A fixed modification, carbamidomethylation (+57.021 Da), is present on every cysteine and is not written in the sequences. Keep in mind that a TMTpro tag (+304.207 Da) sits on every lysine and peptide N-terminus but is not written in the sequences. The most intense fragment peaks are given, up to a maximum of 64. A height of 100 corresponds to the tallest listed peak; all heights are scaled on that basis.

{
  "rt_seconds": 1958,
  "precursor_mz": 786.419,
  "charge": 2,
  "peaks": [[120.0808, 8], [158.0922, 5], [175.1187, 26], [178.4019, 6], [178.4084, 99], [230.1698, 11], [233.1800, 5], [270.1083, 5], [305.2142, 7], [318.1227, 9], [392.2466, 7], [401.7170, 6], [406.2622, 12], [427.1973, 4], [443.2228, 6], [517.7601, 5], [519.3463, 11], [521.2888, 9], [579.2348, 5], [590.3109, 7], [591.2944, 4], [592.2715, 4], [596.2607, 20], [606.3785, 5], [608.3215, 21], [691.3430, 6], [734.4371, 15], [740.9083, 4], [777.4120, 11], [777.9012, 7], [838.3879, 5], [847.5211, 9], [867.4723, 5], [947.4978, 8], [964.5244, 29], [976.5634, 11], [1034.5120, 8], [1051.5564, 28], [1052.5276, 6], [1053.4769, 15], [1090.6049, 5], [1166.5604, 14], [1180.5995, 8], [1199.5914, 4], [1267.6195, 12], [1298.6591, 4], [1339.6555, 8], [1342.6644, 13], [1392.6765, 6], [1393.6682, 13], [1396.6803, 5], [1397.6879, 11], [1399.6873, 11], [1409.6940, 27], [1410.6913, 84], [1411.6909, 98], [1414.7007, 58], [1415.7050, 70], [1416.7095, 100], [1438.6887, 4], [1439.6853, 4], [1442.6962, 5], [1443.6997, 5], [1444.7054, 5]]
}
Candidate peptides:
#1 TISQLENFCR [90%]
PTMs: only the fixed ones; Formula: C61[13C]7H111N17[15N]2O21S; Matched intensity: 19%; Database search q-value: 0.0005; Measured neutral mass: 1570.823 Da
Peak labels: y1 = 175.1187, y4 = 596.2607, y8 = 1053.4769, b4 = 734.4371, y9 = 1166.5604, b1 = 406.2622, b6 = 976.5634, b2 = 519.3463, p-H2O 2+ = 777.4120, b5 = 847.5211, y2-NH3 = 318.1227, imm F = 120.0808, p-NH3 2+ = 777.9012, tag ion = 305.2142, b7 = 1090.6049, y4-NH3 = 579.2348, y1-NH3 = 158.0922, y6 = 838.3879, b3 = 606.3785

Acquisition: The sample under study is from Homo sapiens. Digestion protease: trypsin. Note that the data were acquired on Orbitrap Fusion Lumos with HCD fragmentation.